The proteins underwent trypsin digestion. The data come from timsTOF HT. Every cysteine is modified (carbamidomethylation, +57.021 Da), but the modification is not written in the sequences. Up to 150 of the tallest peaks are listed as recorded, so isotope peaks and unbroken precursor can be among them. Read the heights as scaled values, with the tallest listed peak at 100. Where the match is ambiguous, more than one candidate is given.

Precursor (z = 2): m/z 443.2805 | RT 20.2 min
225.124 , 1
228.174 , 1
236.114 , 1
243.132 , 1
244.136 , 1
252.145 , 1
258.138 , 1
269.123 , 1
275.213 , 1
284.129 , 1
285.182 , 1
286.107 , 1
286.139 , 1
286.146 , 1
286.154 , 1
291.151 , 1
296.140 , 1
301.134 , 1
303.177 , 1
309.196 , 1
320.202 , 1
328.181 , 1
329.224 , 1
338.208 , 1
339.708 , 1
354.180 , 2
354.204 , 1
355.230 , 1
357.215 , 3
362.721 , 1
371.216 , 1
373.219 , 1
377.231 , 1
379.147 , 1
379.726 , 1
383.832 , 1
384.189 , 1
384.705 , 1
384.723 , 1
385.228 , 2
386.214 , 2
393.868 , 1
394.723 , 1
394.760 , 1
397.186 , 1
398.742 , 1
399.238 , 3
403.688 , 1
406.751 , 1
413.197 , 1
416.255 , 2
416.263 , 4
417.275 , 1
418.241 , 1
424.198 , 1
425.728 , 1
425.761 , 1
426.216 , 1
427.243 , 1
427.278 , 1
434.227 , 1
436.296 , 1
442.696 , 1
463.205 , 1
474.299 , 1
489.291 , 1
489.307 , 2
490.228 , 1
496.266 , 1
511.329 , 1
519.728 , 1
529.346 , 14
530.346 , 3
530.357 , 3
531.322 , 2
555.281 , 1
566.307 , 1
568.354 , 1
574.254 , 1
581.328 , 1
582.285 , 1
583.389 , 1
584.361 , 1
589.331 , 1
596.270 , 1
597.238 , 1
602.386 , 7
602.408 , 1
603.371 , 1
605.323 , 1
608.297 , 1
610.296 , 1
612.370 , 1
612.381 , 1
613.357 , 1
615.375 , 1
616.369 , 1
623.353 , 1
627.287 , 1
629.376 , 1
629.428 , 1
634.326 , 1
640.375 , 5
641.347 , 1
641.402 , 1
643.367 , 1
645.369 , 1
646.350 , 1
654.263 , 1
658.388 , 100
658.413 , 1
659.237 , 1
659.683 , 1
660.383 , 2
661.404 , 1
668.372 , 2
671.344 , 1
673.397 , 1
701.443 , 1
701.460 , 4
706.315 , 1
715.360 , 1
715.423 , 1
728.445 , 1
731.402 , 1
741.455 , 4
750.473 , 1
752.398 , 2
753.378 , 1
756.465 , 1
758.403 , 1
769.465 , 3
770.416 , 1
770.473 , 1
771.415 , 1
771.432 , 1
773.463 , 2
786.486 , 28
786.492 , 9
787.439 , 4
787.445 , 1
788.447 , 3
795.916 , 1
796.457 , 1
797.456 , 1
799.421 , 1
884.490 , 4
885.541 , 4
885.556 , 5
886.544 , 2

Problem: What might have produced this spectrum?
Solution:
1) VKEILQR [99%]

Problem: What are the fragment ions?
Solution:
- internal-EI-H2O, 225.124
- b2, 228.174
- internal-EI, 243.132
- y2-NH3, 286.154
- y2, 303.177
- b3, 357.215
- y6-NH3²⁺, 385.228
- y3-NH3, 399.238
- y3, 416.263
- y4, 529.346
- y4 iso1, 530.346
- b5, 583.389
- y5-H2O, 640.375
- y5, 658.388
- y6-NH3, 769.465
- y6-NH3 iso1, 770.473
- y6, 786.486
- precursor, 885.556

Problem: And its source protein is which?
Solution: ATP synthase subunit beta (atpD, A0A3M7TGU0), residues 398 to 404.

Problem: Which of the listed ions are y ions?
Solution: y2, y3, y4, y5 and y6.

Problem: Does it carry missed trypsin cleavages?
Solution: n = 1; after K2.